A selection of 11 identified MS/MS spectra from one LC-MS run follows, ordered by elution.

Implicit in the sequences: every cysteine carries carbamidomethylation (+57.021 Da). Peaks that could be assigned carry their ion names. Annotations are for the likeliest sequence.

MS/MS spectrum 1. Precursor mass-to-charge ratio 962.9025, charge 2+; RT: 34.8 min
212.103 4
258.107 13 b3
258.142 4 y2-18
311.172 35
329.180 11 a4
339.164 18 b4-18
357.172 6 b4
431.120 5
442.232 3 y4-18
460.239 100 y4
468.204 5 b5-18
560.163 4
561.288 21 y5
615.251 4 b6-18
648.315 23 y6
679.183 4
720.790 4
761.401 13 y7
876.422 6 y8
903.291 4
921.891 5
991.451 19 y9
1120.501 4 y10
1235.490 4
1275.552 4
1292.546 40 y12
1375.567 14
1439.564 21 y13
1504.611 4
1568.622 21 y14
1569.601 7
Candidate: EAGVEM[Oxidation]GDEDDLSTPSEK [near certain, 99%]

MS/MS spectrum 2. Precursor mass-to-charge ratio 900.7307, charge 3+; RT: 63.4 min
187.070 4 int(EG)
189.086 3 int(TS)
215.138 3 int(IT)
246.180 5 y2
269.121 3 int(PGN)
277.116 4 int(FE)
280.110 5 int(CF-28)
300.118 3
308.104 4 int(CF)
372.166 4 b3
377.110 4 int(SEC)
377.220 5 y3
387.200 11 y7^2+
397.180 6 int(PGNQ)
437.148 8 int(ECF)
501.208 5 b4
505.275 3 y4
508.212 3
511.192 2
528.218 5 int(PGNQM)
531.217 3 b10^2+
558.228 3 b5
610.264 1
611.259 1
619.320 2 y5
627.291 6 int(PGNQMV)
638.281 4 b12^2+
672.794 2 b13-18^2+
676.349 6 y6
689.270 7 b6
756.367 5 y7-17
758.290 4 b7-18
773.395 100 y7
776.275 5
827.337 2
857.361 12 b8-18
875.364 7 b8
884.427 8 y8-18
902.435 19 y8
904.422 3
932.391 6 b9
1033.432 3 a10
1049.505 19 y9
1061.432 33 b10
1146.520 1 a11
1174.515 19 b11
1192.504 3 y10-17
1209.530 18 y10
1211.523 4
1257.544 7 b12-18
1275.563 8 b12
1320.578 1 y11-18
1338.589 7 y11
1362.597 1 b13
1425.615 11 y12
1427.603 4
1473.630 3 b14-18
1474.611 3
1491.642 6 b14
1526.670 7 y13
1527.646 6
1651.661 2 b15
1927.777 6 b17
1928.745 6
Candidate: AYHEGMSVGEITSECFEPGNQMVK [near certain, 99%]

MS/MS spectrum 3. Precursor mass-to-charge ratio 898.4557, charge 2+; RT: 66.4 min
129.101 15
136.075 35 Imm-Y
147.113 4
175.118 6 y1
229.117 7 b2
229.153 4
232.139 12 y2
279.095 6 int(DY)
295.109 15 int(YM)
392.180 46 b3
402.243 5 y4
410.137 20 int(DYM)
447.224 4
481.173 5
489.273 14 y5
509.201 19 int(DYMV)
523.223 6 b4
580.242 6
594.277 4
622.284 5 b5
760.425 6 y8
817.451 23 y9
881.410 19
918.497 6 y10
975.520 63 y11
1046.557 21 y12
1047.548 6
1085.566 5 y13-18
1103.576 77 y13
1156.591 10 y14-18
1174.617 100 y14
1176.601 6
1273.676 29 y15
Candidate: IDYMVAGAGTGGTISGIGR [near certain, 99%]

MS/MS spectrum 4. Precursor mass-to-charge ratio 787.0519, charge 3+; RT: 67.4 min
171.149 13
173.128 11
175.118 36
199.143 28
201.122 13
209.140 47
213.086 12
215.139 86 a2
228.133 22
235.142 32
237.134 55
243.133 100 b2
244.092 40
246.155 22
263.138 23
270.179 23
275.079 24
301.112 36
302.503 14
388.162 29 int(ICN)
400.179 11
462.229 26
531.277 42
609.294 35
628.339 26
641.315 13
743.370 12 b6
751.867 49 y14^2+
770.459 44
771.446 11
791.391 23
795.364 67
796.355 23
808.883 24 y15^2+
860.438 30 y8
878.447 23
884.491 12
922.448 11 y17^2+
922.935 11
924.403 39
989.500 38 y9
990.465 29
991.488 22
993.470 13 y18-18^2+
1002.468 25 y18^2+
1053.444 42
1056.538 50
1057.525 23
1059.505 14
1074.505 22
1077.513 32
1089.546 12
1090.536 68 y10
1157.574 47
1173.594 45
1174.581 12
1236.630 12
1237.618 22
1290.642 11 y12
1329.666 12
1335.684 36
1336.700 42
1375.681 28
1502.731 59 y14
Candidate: LEICNLNPDSLTEDDLNAGKK [very likely, 90%]

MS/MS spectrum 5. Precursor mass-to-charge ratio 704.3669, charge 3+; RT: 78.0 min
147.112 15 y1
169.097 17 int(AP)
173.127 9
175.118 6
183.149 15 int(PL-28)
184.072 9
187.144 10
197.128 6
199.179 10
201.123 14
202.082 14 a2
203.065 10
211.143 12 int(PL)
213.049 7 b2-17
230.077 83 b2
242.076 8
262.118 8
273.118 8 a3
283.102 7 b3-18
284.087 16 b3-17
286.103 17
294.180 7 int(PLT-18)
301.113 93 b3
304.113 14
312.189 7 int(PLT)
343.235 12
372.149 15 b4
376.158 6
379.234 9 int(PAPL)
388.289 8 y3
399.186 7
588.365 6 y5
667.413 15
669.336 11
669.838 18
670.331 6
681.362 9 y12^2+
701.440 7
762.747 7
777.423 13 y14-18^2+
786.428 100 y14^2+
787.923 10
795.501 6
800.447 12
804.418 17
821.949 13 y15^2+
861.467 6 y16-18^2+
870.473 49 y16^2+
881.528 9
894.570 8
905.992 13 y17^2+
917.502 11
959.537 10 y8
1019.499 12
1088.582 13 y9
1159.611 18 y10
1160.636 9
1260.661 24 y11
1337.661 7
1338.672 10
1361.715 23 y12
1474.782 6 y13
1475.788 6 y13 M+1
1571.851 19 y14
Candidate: NDAAPAPLTTAEEELAELKK [near certain, 99%]

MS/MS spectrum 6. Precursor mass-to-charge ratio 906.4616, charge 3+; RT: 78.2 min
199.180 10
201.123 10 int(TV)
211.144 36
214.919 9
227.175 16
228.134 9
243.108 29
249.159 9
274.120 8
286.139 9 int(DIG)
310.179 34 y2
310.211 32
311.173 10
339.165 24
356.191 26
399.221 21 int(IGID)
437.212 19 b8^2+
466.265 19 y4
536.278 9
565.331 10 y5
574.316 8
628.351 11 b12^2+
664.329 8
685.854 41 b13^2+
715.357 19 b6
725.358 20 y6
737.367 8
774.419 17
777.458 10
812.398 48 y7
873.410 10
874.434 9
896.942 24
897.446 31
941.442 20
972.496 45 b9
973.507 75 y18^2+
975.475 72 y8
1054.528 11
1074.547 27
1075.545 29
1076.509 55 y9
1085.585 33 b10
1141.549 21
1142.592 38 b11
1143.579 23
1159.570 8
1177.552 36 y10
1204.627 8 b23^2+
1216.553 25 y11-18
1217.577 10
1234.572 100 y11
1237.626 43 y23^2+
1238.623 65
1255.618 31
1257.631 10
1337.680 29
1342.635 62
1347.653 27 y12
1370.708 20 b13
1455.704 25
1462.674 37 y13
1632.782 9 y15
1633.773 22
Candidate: KDKDDIGTVIGIDLGTTYSCVGVYK [near certain, 99%]

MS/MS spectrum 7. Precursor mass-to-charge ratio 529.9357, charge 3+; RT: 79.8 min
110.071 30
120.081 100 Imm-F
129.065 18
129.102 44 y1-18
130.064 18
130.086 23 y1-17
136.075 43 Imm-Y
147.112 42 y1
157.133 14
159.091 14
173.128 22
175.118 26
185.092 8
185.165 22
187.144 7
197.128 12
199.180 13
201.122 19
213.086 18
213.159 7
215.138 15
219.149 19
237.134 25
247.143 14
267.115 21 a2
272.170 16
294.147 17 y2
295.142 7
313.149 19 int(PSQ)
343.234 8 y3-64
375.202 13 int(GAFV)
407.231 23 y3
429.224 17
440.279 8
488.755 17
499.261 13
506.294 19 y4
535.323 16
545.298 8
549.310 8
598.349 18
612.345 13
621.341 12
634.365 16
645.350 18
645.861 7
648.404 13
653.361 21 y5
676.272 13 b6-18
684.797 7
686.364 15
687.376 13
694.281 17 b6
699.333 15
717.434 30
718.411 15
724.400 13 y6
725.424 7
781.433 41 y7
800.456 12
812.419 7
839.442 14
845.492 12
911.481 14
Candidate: MYSPSQIGAFVLM[Oxidation]K [near certain, 99%]

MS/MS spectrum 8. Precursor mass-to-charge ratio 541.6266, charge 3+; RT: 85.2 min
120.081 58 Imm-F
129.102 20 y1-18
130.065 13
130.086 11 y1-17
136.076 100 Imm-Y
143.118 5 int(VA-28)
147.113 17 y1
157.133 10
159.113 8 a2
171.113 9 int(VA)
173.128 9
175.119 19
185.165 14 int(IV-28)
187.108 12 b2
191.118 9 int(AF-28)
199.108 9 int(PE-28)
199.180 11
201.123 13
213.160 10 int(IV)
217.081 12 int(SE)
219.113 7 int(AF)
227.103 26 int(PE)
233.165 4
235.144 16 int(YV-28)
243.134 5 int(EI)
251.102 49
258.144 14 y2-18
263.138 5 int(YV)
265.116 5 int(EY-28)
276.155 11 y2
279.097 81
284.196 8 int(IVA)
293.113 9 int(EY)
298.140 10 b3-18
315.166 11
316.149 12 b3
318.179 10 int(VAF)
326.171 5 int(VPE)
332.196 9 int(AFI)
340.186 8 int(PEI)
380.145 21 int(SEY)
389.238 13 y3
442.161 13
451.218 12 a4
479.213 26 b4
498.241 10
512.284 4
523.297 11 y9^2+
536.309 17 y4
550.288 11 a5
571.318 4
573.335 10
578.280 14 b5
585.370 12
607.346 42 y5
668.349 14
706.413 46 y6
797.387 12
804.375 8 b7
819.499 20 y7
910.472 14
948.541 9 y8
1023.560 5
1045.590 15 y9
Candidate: VSEYVPEIVAFIEK [near certain, 99%]
Likely interfering peptide: NSLVALLLEGIHADR (3+), giving 175.119 = y1; 315.166 = b3; 498.241 = y4; 668.349 = y6; 797.387 = y7; 910.472 = y8; 1023.560 = y9

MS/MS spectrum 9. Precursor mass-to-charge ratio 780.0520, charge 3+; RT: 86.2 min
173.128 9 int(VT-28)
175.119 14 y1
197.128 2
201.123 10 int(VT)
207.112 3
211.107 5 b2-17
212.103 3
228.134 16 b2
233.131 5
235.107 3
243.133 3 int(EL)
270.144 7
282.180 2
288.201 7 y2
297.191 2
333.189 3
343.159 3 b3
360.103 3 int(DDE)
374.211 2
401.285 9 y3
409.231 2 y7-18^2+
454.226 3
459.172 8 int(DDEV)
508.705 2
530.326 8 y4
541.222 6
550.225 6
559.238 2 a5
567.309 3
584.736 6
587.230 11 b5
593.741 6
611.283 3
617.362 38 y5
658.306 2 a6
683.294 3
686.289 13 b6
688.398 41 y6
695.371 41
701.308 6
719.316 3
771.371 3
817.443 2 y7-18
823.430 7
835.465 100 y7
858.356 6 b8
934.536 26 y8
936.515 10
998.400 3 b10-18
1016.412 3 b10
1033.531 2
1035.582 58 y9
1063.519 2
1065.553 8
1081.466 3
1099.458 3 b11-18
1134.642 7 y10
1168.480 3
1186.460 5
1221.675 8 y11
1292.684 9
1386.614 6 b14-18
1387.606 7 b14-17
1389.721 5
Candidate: VQDDEVGDGTTSVTVFASELLR [near certain, 99%]

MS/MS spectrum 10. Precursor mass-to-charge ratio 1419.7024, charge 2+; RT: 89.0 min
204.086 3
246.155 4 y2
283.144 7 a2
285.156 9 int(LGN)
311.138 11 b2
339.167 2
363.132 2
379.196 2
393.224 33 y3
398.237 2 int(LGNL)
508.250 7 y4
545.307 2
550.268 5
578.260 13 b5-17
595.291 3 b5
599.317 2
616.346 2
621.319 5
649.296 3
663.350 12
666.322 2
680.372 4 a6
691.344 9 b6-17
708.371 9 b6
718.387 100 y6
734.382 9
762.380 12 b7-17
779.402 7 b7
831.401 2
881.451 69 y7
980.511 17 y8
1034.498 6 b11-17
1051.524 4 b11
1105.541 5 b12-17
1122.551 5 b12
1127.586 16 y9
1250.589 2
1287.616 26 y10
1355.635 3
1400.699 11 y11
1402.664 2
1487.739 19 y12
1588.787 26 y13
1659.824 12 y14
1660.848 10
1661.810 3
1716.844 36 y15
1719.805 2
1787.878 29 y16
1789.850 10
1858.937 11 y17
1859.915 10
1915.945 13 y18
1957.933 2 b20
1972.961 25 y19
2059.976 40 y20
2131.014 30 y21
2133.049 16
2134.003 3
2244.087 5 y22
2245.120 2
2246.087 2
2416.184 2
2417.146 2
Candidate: YFLGNLASGGAAGATSLCFVYPLDFAR [near certain, 99%]

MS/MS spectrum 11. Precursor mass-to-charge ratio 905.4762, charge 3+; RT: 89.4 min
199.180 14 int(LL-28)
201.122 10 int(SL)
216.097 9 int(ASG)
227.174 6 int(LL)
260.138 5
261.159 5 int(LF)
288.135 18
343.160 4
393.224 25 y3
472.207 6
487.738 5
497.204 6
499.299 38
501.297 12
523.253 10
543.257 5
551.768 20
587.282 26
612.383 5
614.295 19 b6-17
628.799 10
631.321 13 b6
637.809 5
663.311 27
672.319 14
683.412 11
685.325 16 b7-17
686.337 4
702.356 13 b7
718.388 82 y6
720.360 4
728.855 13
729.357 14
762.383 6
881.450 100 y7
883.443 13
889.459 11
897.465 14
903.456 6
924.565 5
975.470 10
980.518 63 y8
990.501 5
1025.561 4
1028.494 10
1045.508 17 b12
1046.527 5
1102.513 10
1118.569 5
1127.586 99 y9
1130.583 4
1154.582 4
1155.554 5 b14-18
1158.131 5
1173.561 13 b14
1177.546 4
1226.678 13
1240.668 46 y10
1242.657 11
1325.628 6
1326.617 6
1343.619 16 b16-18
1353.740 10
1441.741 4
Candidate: QFAGNLASGGAAGATSLLFVYPLDFAR [very likely, 90%]

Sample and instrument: Sample from Nasonia vitripennis. Enzymatic digestion was performed using trypsin. Spectra were acquired on Q Exactive HF.